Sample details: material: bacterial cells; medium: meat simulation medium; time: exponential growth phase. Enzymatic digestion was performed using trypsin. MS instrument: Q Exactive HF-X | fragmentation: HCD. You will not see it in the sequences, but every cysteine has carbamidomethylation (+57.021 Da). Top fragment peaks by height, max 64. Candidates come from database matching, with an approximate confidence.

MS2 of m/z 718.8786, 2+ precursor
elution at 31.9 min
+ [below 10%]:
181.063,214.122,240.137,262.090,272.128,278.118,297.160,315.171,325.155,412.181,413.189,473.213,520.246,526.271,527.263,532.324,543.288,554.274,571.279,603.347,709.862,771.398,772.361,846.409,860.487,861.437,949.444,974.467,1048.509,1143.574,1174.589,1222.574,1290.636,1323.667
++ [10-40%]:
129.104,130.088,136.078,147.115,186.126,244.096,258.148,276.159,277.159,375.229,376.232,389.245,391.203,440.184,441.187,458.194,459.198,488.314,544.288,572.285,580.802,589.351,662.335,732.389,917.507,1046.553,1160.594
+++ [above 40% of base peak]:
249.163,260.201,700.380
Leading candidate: IYNEGKEDVLEK (very strong)
Modifications: none
Formula: C63H101N15O23
Bonds covered: 11 of 11
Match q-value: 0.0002
Order not fixed by the main ion series: none
Peak labels:
129.10  y1-18
130.09  y1-17
136.08  imm(Y)
147.12  y1
186.13  GK internal
244.10  NE internal
249.16  a2
258.15  y2-18
276.16  y2
277.16  b2
278.12  YN internal
297.16  EGK-18 internal
315.17  EGK internal
389.25  y3
391.20  b3
488.31  y4
520.25  b4
580.80  y10^2+
603.35  y5
662.34  y11^2+
732.39  y6
860.49  y7
917.51  y8
949.44  b8
1046.55  y9
1048.51  b9
1143.57  b10-18
1160.59  y10
1290.64  b11
1323.67  y11